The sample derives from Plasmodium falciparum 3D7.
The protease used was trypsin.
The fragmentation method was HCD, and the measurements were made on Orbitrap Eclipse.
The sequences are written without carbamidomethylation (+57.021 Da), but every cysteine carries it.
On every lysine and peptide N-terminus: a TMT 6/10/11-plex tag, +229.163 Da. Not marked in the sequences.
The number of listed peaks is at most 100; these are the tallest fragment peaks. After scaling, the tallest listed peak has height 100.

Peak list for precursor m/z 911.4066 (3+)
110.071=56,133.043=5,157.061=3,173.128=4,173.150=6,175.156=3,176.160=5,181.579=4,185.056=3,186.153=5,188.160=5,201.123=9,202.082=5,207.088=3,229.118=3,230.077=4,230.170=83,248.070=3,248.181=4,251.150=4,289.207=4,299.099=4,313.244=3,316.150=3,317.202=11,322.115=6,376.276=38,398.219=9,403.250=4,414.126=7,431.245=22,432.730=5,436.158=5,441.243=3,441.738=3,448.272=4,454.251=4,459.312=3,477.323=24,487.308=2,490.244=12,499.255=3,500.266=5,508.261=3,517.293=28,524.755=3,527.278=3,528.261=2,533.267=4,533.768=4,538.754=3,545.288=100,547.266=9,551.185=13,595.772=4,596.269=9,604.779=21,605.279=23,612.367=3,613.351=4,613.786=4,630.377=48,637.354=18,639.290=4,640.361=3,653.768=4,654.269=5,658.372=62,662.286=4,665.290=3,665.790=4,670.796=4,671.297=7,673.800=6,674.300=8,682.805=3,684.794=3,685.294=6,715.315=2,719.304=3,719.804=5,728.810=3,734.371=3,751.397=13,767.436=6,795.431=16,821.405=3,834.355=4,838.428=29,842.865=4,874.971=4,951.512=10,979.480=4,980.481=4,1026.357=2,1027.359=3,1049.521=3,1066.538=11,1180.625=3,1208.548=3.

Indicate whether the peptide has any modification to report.
Yes. Reportable: phosphorylation on S6.

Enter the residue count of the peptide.
19 residues.

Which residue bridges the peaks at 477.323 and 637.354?
Spacing 160.031 -> cysteine (C) with carbamidomethylation, residue mass 160.031.

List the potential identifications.
SNNIHS[Phospho]DNDCSIDISNCTK - 99%

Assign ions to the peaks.
b3 at 545.288, whole tag at 230.170, b4 at 658.372, Imm-H at 110.071, a4 at 630.377, y1 at 376.276, y5 at 838.428, a3 at 517.293, y2 at 477.323, b9-H3PO4++ 13C at 605.279, b2 at 431.245, b9-H3PO4++ at 604.779, y3 at 637.354, b5 at 795.431, y4 at 751.397, b7-H3PO4++ at 490.244, b1 at 317.202, y7 at 1066.538, y6 at 951.512, b5++ at 398.219, int. SI at 201.123, b8-H3PO4++ at 547.266, a5 at 767.436, b10-H3PO4++ 13C at 685.294, b9++ 13C at 654.269, int. SN at 202.082, Imm-C(cam) at 133.043, b6-H3PO4++ at 432.730, a2 at 403.250, a1 at 289.207, y7++ at 533.768, b7-H3PO4 13C at 980.481, int. SI-CO at 173.128, b7-H3PO4 at 979.480, int. DN at 230.077, int. IH at 251.150, b9++ at 653.768, b10-H3PO4++ at 684.794, int. SID at 316.150, b9-H3PO4 at 1208.548, y5-NH3 at 821.405, y4-NH3 at 734.371, int. ID at 229.118, b4-H2O at 640.361, int. CS at 248.070, b3-H2O at 527.278, y7-NH3 at 1049.521, y2-H2O at 459.312, b3-NH3 at 528.261